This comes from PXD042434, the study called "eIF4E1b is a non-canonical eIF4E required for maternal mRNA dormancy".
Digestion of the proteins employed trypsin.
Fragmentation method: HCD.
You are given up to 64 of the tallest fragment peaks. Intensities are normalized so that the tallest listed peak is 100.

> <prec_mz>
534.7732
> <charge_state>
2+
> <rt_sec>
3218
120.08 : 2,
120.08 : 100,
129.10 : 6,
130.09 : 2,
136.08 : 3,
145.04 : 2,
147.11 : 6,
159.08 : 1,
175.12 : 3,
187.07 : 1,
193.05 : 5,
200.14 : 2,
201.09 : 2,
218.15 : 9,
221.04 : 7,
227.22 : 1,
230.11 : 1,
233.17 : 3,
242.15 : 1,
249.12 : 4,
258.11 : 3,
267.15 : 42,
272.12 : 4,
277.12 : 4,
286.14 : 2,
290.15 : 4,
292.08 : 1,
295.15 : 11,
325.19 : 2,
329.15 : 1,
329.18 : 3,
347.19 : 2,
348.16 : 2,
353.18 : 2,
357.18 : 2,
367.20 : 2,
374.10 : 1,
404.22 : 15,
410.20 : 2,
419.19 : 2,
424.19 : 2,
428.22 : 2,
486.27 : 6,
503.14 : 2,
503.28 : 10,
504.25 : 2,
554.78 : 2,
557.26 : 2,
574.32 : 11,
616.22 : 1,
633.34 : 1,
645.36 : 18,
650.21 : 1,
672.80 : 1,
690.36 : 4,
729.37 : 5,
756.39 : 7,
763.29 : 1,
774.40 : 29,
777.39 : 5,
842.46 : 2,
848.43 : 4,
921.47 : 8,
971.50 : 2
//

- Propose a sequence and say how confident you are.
  FFEAAVGEAK (prob. 0.99)

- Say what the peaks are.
  imm(F) at 120.08, a2 at 267.15, y8 at 774.40, y7 at 645.36, y4 at 404.22, b2 at 295.15, y6 at 574.32, y5 at 503.28, y2 at 218.15, y9 at 921.47, y8-H2O at 756.39, y1-H2O at 129.10, y1 at 147.11, int. FE at 277.12, int. FE-CO at 249.12, int. EAA at 272.12, int. GEA at 258.11, y3-H2O at 329.18, int. FEA at 348.16, b3 at 424.19, y3 at 347.19, int. AVGE at 357.18, y1-NH3 at 130.09, y2-H2O at 200.14, int. EA at 201.09, int. VGE at 286.14, int. FEAA at 419.19, int. GE at 187.07, int. GE-CO at 159.08, int. AAV at 242.15

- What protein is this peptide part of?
  NADH dehydrogenase [ubiquinone] 1 alpha subcomplex subunit 9, mitochondrial (ndufa9a, A8E515), residues 364 to 373.

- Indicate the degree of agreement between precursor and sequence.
  Since the calculated m/z is 534.7717, the error works out to +2.9 ppm.